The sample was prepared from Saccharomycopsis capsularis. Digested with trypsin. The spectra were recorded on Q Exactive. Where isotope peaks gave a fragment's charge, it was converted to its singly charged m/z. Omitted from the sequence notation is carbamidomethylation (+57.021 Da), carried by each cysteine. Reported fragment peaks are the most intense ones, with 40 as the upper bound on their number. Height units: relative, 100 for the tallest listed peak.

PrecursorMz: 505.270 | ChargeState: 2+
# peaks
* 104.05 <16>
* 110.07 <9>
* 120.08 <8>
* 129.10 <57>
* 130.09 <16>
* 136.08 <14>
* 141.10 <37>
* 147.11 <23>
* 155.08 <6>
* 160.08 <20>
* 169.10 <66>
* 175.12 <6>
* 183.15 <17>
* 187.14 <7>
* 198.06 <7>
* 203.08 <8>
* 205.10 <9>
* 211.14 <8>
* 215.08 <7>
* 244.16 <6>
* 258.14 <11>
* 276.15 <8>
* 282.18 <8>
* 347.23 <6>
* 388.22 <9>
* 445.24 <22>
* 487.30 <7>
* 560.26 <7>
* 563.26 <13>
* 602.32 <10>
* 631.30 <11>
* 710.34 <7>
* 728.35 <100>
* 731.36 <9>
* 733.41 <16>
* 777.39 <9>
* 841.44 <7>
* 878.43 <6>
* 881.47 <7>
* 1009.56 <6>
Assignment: APLPADGPGSK
ID confidence: almost certain, 99%
Modifications: none | Molecular formula: C44H72N12O15 | Calculated mass: 1008.5240 Da | Matched intensity: 64% | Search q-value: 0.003 | From protein: sphingolipid C(9)-methyltransferase (DASC09_027870, A0AAV5QLG9) | Protein positions: 36-46 | Observed mass: 1008.525 Da | Termini: one end was not made by the enzyme
Marked peaks: 129.10 [y1-H2O], 130.09 [y1-NH3], 141.10 [a2], 147.11 [y1], 155.08 [internal-GP], 169.10 [b2], 183.15 [internal-PL-CO], 211.14 [internal-PL], 282.18 [b3], 388.22 [y4], 445.24 [y5], 560.26 [y6], 631.30 [y7], 710.34 [y8-H2O], 728.35 [y8], 841.44 [y9]